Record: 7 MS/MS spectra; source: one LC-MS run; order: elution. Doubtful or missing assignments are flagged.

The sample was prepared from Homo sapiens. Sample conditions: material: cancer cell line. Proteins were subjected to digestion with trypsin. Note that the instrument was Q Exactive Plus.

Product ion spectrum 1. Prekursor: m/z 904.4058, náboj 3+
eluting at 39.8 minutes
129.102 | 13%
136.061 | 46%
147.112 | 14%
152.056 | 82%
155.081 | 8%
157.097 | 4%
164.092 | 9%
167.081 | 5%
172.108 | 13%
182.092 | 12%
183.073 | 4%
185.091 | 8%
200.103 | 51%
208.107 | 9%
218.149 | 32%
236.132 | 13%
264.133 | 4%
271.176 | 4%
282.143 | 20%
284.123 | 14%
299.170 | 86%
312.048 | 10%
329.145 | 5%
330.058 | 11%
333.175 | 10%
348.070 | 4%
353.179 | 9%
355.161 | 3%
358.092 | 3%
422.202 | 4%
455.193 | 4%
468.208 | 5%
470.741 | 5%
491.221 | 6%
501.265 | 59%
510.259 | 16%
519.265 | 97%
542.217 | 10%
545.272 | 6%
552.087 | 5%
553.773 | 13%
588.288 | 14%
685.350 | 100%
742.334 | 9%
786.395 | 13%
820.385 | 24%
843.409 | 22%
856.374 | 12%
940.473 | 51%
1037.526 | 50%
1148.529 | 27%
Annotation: {"y1 +K": 147.112, "y2 +A": 218.149, "y3 +D": 333.175, "y5 +PA": 501.265, "y7 +PS": 685.350, "y8 +T": 786.395, "y9 +G": 843.409, "y10 +P": 940.473, "y10^2": 470.741, "y11 +P": 1037.526, "y11^2": 519.265, "b2 +QA": 200.103, "b3 +V": 299.170, "y1-H2O": 129.102, "y11-H2O^2": 510.259, "y12-H3PO4^2": 553.773, "b2-H2O": 182.092, "b2-NH3": 183.073, "b3-NH3": 282.143, "a2": 172.108, "a3": 271.176, "int. PG": 155.081, "int. PS-CO": 157.097, "int. PS-H2O": 167.081, "int. PS": 185.091, "int. PAD": 284.123, "int. PSGS": 329.145, "int. PPGT": 353.179, "int. PADA": 355.161, "int. PSPAD": 468.208}
What it could be:
1) QAVPSGSSGSLSTSSSSS(+79.97)PPGTPSPADAK - 50%
2) QAVPSGSSGSLSTSSS(+79.97)SSPPGTPSPADAK - 5%
3) QAVPSGSSGS(+79.97)LSTSSSSSPPGTPSPADAK - 5%
4) QAVPSGS(+79.97)SGSLSTSSSSSPPGTPSPADAK - 5%
The site of the modification is ambiguous.

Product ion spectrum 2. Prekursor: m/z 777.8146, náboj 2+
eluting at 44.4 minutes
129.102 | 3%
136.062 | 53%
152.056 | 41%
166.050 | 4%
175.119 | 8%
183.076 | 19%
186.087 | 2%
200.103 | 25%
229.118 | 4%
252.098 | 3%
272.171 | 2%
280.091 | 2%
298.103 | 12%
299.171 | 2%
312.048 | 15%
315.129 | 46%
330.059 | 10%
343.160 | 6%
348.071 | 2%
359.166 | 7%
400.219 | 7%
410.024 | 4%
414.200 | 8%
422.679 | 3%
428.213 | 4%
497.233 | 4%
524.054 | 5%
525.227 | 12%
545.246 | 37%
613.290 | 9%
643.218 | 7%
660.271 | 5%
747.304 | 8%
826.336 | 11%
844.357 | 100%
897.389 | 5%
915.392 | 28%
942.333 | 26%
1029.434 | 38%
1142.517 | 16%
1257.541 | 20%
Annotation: {"y1 +R": 175.119, "y4 +WDS(+79.97)": 643.218, "y7 +PSD": 942.333, "b2 +AQ": 200.103, "b3 +D": 315.129, "b4 +L": 428.213, "b6 +NA": 613.290, "y3-H3PO4": 359.166, "y4-H3PO4": 545.246, "y5-H3PO4": 660.271, "y6-H3PO4": 747.304, "y7-H3PO4": 844.357, "y7-H3PO4^2": 422.679, "y8-H3PO4": 915.392, "y9-H3PO4": 1029.434, "y10-H3PO4": 1142.517, "y11-H3PO4": 1257.541, "b2-NH3": 183.076, "b3-NH3": 298.103, "b5-NH3": 525.227, "a4": 400.219, "int. NA": 186.087, "int. DL": 229.118, "int. LNA": 299.171, "int. DLN": 343.160, "int. DLNA": 414.200}
What it could be:
1) AQDLNAPSDWDS(+79.97)R - 99%
Elemental formula: C61H92N19O27P
Matched intensity: 74%
Cleavages seen: 6 of 12
Protein: Osteopontin (SPP1, P10451)

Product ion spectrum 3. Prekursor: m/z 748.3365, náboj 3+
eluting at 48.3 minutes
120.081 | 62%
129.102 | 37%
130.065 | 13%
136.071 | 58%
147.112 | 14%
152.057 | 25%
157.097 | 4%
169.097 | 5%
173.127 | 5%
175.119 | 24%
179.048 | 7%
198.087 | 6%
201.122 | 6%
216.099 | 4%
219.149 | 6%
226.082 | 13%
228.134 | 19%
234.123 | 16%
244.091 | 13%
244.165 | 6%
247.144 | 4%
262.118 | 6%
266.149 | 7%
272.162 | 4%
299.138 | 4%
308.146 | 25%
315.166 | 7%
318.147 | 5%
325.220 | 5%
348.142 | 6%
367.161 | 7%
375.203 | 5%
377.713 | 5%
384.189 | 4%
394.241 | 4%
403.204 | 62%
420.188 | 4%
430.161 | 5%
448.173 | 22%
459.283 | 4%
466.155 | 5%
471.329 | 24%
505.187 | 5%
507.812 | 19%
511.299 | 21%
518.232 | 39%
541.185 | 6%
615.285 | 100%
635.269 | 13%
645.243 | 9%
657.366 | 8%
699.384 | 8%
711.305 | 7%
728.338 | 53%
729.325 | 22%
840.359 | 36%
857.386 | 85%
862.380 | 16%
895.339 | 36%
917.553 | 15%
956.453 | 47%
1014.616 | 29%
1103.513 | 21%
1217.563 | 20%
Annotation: {"y1 +R": 175.119, "y3 +NN": 403.204, "y4 +N(+0.98)": 518.232, "y5 +P": 615.285, "y5^2": 308.146, "y6 +N": 729.325, "y7 +Q": 857.386, "y8 +V": 956.453, "y9 +F": 1103.513, "y10 +N": 1217.563, "b2 +QD": 244.091, "y7-NH3": 840.359, "b2-H2O": 226.082, "b7-H2O": 645.243, "b9-H2O": 895.339, "a2": 216.099, "int. SI-CO": 173.127, "int. SI": 201.122, "int. FV-CO": 219.149, "int. IN": 228.134, "int. NF-CO": 234.123, "int. FV": 247.144, "int. NF": 262.118, "int. SIN": 315.166, "int. INF": 375.203, "imm. F": 120.081}
What it could be:
1) QDSSTGSYSINFVQNPN(+0.98)NNR - 95%
Elemental formula: C92H139N29O37
Matched intensity: 59%
Cleavages seen: 10 of 19
Protein: Tetratricopeptide repeat protein 1 (TTC1, Q99614)

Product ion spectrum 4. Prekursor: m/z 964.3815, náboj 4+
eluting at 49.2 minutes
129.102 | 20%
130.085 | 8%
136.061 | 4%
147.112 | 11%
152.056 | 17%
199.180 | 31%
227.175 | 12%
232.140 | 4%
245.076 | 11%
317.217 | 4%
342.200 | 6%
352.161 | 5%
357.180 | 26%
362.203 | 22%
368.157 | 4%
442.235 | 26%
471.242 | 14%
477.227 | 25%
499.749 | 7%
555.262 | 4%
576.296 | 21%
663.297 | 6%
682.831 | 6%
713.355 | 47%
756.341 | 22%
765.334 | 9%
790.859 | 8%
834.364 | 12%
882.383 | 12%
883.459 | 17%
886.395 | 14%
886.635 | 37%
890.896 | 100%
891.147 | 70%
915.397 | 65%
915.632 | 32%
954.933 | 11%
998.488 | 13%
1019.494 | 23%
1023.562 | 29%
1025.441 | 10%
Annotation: {"y1 +K": 147.112, "y3 +SQ": 362.203, "y4 +D": 477.227, "y5 +V": 576.296, "y6 +H": 713.355, "y6^2": 357.180, "y8 +GI": 883.459, "y8^2": 442.235, "y9 +D": 998.488, "y9^2": 499.749, "b2 +IL": 227.175, "b3 +D": 342.200, "b4 +E": 471.242, "b13^2": 756.341, "y1-H2O": 129.102, "y1-NH3": 130.085, "y10-H2O^2": 555.262, "y12-H3PO4^2": 663.297, "b14-H3PO4^2": 790.859, "b17-H3PO4^2": 954.933, "a2": 199.180, "int. DE": 245.076, "int. HVD": 352.161, "int. THE": 368.157}
What it could be:
1) ILDELDKDDSTHES(+79.97)LSQES(+79.97)ES(+79.97)EEDGIHVDSQK - 20%
2) ILDELDKDDSTHESLS(+79.97)QES(+79.97)ES(+79.97)EEDGIHVDSQK - 15%
3) ILDELDKDDSTHES(+79.97)LS(+79.97)QESES(+79.97)EEDGIHVDSQK - 15%
4) ILDELDKDDS(+79.97)THESLSQES(+79.97)ES(+79.97)EEDGIHVDSQK - 10%
The site of the modification is ambiguous.

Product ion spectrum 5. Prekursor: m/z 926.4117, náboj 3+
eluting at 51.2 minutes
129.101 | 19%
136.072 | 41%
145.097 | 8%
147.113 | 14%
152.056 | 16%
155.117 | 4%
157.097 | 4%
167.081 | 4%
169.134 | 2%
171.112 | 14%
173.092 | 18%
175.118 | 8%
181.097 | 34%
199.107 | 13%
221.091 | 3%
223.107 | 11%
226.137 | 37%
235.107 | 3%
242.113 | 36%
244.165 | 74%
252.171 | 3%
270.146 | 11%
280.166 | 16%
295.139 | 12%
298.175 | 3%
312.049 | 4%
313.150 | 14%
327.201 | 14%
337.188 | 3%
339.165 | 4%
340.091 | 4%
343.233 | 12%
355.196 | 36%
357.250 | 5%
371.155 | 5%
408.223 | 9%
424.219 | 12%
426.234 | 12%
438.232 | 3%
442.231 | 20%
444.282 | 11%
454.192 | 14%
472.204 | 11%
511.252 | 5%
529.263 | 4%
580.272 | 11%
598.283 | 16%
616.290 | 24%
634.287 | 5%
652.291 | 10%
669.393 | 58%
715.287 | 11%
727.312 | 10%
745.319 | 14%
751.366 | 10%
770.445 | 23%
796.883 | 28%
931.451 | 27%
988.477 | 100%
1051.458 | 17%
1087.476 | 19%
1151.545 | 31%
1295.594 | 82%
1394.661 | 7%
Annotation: {"y1 +K": 147.113, "y2 +P": 244.165, "y3 +L": 357.250, "y4 +S": 444.282, "y8": 931.451, "y9 +G": 988.477, "y10 +Y": 1151.545, "b2 +TA": 173.092, "y1-H2O": 129.101, "b3-H2O": 242.113, "b4-H2O": 355.196, "b5-H2O": 442.231, "b6-H2O": 529.263, "b7-H2O": 616.290, "a2": 145.097, "int. PTV-H2O": 280.166, "int. PTV": 298.175, "int. PSEG": 371.155, "int. PSEGT": 472.204}
What it could be:
1) TASISSSPSEGTPTVGS(+79.97)YGC(+57.02)TPQ(+0.98)SLPK - 85%
Elemental formula: C113H182N29O48PS
Matched intensity: 42%
Cleavages seen: 8 of 26
Protein: La-related protein 1 (LARP1, Q6PKG0)

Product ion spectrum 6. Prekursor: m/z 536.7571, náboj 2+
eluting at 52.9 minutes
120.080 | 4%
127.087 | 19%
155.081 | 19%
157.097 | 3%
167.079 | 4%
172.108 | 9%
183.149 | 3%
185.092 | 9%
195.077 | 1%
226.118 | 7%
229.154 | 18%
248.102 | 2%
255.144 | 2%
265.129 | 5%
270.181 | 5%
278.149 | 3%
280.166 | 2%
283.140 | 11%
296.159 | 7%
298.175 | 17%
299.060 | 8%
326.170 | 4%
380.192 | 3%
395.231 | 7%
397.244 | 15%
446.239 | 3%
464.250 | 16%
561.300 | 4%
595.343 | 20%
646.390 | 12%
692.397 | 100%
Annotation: {"y2 +PI": 229.154, "b2 +GP": 155.081, "b3 +Q": 283.140, "b4 +P": 380.192, "y3-H3PO4": 298.175, "y4-H3PO4": 397.244, "y6-H3PO4": 595.343, "y7-H3PO4": 692.397, "b3-H2O": 265.129, "a2": 127.087, "a3": 255.144, "int. PQ": 226.118, "int. PPT-H2O": 278.149, "int. PPT": 296.159, "int. PPTV": 395.231}
What it could be:
1) GPQPPTVS(+79.97)PI - 60%

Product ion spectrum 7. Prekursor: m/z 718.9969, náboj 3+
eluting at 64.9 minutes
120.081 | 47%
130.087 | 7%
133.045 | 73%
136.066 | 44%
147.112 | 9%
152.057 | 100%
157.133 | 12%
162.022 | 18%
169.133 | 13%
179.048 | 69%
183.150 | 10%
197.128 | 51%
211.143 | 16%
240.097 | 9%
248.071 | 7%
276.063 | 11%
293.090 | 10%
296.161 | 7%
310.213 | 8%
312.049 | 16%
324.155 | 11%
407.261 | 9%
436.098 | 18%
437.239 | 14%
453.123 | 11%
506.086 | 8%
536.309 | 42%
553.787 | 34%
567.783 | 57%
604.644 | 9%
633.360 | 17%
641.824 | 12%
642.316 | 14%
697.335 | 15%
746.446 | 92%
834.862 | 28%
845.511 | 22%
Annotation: {"y1 +C(+57.02)": 179.048, "y2 +N": 293.090, "y3 +C(+57.02)": 453.123, "b2 +VP": 197.128, "b3 +L": 310.213, "b4 +P": 407.261, "b6 +PE": 633.360, "b7 +L": 746.446, "b8 +V": 845.511, "y2-NH3": 276.063, "y3-NH3": 436.098, "a2": 169.133, "int. PPE": 324.155, "int. LPPE": 437.239, "int. PPELV": 536.309, "imm. F": 120.081}
What it could be:
1) VPLPPELVEQFGHMQC(+57.02)NC(+57.02) - 99%
Elemental formula: C93H143N25O28S3
Matched intensity: 47%
Cleavages seen: 9 of 17
Protein: Nuclear pore complex protein Nup155 (NUP155, O75694)